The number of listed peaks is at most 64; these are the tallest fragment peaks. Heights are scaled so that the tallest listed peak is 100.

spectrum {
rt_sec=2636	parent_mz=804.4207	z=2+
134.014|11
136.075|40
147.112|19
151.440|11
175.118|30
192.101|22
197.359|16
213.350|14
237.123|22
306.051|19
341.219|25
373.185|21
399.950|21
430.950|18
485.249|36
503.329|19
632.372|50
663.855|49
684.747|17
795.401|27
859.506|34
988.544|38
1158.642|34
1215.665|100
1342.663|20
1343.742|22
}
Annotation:
m/z 147.112: y1 +K
m/z 503.329: y4 +LSR
m/z 632.372: y5 +E
m/z 859.506: y7 +NL
m/z 988.544: y8 +E
m/z 1158.642: y10 +GL
m/z 1215.665: y11 +G
m/z 1343.742: y12 +Q
m/z 663.855: y12-NH3(2+)
m/z 237.123: a2
m/z 136.075: imm. Y
Candidate: YTQGGLENLELSRK
Confidence: 99%
Modifications: none | Chemical formula: C69H114N20O24 | Calculated mass: 1606.8315 Da | Mass error: -2.9 ppm | Bonds covered: 8 of 13 | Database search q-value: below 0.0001 | Protein: ER membrane protein complex subunit 2 (EMC2, Q15006) | Position in protein: 200-213 | Organism: Homo sapiens

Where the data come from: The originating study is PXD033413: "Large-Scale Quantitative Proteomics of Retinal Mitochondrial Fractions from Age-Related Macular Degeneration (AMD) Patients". Organism of origin: Homo sapiens. Experimental condition: material: retinal pigment epithelium, organelle-enriched fraction; clinical group: no AMD (Minnesota Grading System stage 1). Enzymatic digestion was performed using trypsin. Acquisition instrument: Orbitrap Fusion Lumos.